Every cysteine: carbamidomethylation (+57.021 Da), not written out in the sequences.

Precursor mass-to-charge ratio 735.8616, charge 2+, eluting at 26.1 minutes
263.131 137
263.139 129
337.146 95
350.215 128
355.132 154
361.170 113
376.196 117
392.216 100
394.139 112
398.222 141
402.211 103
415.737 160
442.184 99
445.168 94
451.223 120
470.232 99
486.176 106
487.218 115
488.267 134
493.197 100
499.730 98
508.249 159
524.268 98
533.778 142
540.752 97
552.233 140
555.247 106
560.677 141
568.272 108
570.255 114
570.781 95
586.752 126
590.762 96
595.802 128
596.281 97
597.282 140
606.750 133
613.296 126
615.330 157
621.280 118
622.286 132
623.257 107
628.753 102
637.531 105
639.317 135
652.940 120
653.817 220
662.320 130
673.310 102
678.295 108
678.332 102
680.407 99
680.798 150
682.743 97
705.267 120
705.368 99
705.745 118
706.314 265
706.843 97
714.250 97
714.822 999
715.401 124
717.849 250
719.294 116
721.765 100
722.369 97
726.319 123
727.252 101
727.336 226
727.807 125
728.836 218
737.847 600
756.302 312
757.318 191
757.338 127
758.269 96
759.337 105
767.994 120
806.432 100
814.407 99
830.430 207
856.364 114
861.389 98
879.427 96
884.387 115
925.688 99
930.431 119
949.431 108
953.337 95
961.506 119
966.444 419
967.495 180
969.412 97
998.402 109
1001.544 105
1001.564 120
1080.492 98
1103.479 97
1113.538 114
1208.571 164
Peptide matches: {"DSTTVHDPINKPF": "70%"}
Identified fragments:
263.139 → y2
533.778 → y9 2+
540.752 → b10 2+
595.802 → b11-H2O 2+
596.281 → b11-NH3 2+
678.332 → y12 2+
715.401 → y6
727.336 → precursor-NH3 2+
756.302 → b7
830.430 → y7
966.444 → b9
967.495 → y8
1080.492 → b10
1208.571 → b11

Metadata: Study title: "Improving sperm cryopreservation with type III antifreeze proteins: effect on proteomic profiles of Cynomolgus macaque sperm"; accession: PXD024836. Digestion of the proteins employed trypsin. Recorded on timsTOF Pro.